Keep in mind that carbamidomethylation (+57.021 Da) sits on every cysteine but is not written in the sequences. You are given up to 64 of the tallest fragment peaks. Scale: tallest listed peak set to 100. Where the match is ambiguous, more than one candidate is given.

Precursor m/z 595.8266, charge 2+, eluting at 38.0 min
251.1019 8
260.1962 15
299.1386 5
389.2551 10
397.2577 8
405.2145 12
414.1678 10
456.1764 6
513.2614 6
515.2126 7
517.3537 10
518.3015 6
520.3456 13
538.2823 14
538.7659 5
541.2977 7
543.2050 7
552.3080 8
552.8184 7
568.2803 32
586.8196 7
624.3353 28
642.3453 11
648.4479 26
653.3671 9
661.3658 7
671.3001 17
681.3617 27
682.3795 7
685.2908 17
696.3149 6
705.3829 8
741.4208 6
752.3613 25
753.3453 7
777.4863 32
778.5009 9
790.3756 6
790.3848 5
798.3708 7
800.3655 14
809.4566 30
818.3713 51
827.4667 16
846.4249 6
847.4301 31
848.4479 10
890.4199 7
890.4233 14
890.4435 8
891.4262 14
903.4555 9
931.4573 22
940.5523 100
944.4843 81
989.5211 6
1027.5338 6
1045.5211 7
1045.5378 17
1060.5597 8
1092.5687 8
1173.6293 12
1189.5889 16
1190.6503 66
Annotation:
| m/z | ion |
|---|---|
| 260.20 | y2 +KI |
| 520.35 | y4 +FI |
| 648.45 | y5 +K |
| 777.49 | y6 +E |
| 940.55 | y7 +Y |
| 552.31 | y8++ +Y |
| 251.10 | b2 +SY |
| 414.17 | b3 +Y |
| 543.21 | b4 +E |
| 671.30 | b5 +K |
| 818.37 | b6 +F |
| 931.46 | b7 +I |
| 800.37 | b6-H2O |
| 515.21 | a4 |
| 790.38 | a6 |
| 903.46 | a7 |
| 586.82 | precursor-H2O++ |
| 1190.65 | precursor |
| 389.26 | KFI internal |
| 405.21 | EKF internal |
| 456.18 | YYE internal |
Top candidate: SYYEKFIKI (0.99)
Modifications: none; Elemental formula: C59H87N11O15; Calculated mass: 1189.6383 Da; Precursor mass error: +0.3 ppm; Explained intensity: 43%; Stretches of unproven order: K8-I9

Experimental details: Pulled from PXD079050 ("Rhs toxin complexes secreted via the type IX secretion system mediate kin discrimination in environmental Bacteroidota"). This sample is of Chryseobacterium nematophagum origin. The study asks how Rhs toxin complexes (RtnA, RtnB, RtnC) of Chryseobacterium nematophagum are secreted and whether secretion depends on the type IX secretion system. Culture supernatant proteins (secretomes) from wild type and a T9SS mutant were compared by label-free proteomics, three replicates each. Conditions of this sample: material: culture supernatant (secreted proteins); genotype: wild type; time: overnight culture; extract: TCA precipitation. Proteolysis: trypsin. Note that the instrument was timsTOF HT.